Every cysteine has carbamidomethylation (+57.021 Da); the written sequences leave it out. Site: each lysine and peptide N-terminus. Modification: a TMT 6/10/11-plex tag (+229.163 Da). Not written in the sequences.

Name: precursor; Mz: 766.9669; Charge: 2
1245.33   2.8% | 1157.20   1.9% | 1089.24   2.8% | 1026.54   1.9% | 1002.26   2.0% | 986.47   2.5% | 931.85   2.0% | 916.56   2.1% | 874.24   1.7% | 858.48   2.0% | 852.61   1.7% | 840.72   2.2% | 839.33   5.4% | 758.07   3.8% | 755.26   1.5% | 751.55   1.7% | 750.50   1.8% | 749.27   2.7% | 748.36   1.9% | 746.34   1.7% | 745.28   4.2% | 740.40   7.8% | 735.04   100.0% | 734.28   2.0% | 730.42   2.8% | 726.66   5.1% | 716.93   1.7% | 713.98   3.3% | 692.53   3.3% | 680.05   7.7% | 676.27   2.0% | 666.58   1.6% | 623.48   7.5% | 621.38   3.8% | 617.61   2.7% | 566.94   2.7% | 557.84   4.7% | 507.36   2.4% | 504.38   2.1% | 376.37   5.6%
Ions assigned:
| m/z | ion |
|---|---|
| 376.37 | y1 |
| 504.38 | y2 |
| 617.61 | y3 |
| 730.42 | y4 |
| 986.47 | y6 |
| 916.56 | b6 |
| 758.07 | p-H2O²⁺ |
Candidate peptides: {"AM[+15.9949]VQQLLQK": "90%"}
Modifications: oxidation on M2
Formula: C62[13C]8H123N15[15N]2O18S
Error: +2.0 ppm
Explained intensity: 10%
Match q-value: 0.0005
Protein match: Probable ATP-dependent RNA helicase DDX10 (DDX10, Q13206)
Location: 425-433
Order not fixed by the main ion series: A1-V3

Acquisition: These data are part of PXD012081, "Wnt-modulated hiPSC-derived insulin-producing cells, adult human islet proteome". The sample derives from Homo sapiens. Sample conditions: run type: fraction series; material: hiPSC-derived pancreatic endocrine cells and adult pancreatic islets (mixed in TMT pool); extract: basic pH reversed-phase peptide fraction. Proteolysis: trypsin. Instrument and fragmentation method: Orbitrap Fusion, CID. The fragment scans are low resolution (about ±0.5 m/z).